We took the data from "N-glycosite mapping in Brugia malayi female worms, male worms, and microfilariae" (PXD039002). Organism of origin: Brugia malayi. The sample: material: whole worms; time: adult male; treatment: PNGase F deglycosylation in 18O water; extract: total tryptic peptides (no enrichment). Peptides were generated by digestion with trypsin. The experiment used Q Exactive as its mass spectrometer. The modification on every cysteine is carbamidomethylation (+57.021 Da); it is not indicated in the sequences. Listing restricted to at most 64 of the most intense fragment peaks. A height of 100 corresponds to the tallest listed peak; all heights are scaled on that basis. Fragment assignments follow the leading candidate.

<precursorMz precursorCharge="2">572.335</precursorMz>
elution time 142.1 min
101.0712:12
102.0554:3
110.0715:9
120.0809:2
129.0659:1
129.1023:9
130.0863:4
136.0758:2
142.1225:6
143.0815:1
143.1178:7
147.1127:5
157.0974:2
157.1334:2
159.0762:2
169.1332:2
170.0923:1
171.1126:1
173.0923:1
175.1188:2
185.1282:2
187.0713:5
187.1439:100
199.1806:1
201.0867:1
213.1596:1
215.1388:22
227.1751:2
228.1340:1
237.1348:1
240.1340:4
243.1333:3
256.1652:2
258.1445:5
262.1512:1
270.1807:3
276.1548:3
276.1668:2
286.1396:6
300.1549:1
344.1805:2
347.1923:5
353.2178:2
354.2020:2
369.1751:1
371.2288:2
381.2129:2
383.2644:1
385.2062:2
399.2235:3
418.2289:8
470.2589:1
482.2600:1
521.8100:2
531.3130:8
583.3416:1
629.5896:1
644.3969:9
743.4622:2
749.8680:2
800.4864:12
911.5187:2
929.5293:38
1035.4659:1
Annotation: y1 (147.11), y2 (276.15), y3 (347.19), y4 (418.23), y5 (531.31), y6 (644.40), y7 (743.46), y8 (800.49), y9 (929.53), y10++ (521.81), b2 (215.14), b3 (344.18), y1-H2O (129.10), y1-NH3 (130.09), y2-H2O (258.14), y9-H2O (911.52), b5-H2O (482.26), a2 (187.14), AA internal (143.08), GV internal (157.10), LA-CO internal (157.13), EG-CO internal (159.08), AE-CO internal (173.09), LA internal (185.13), EG internal (187.07), IL-CO internal (199.18), AE internal (201.09), VI internal (213.16), IL internal (227.18), IE internal (243.13), LAA internal (256.17), GVI internal (270.18), EGV internal (286.14), IEG internal (300.15), GVIL internal (383.26), LAAE internal (385.21), IEGV internal (399.22), Imm-E (102.06)
Peptide matches:
1. TIEGVILAAEK	99%
PTMs: none | Molecular formula: C51H90N12O17 | Theoretical neutral mass: 1142.6547 Da | Matched intensity: 80% | Cleavages seen: 10 of 10 | Source protein: Proteasome subunit alpha type (bma-pas-5, A0A0K0IYH9) | Organism: Brugia malayi | Measured neutral mass: 1142.655 Da | Order not fixed by the main ion series: none